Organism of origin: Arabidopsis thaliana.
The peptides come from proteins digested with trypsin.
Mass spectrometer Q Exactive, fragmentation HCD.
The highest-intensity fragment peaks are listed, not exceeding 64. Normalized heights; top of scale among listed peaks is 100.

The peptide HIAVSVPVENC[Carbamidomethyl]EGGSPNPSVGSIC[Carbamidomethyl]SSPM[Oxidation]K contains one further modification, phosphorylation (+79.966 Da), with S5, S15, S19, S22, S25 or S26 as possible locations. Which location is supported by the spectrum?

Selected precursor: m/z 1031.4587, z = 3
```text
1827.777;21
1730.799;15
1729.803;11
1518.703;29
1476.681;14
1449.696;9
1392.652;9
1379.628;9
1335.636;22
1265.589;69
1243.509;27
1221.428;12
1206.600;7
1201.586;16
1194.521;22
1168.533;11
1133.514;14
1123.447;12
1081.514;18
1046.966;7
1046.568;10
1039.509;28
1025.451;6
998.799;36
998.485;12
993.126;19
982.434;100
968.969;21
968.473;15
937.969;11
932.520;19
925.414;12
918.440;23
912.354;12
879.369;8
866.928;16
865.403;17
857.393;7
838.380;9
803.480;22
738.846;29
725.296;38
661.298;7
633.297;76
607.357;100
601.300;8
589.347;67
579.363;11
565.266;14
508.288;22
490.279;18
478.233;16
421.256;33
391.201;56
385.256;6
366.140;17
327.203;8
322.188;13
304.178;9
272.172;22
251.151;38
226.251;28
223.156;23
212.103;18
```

The site of modification is S15; the peptide is HIAVSVPVENC[Carbamidomethyl]EGGS[Phospho]PNPSVGSIC[Carbamidomethyl]SSPM[Oxidation]K. For y_12++ at 633.297, y_14++ at 738.846 and y_12 at 1265.589, S15 gives a match and placement on S19 gives none. y_12++ at 633.297, y_9 at 982.434 and y_12 at 1265.589 will fit S15 but will not fit S22. The ions b_6 at 607.357, b_8 at 803.480 and y_23++ at 1243.509 fit S15 and not S5.

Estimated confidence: 99%
Annotation: 607.357 b_6, 982.434 y_9, 633.297 y_12++, 1265.589 y_12, 589.347 b_6-H2O, 391.201 y_3, 251.151 b_2, 725.296 y_6, 998.799 precursor-H3PO4+++, 421.256 b_4, 1518.703 b_15-H3PO4, 738.846 y_14++, 1243.509 y_23++, 918.440 y_9-CH4SO, 223.156 a_2, 1194.521 y_23-H3PO4++, 803.480 b_8, 508.288 b_5, 1335.636 b_12, 1827.777 b_17, 932.520 b_9, 212.103 internal PN, 490.279 b_5-H2O, 865.403 b_17-H3PO4++, 1201.586 y_12-CH4SO, 478.233 y_4, 1730.799 b_17-H3PO4 isotope, 565.266 y_5, 1476.681 y_14, 322.188 b_3, 925.414 y_8, 1168.533 y_11, 1729.803 b_17-H3PO4, 579.363 a_6, 1046.568 b_10, 1392.652 b_13, 1379.628 y_13, 838.380 y_7, 327.203 y_3-CH4SO, 601.300 y_12-CH4SO++, 879.369 y_17++, 661.298 y_6-CH4SO, 1046.966 b_20-H2O++, 1206.600 b_11, 1025.451 precursor-H2O+++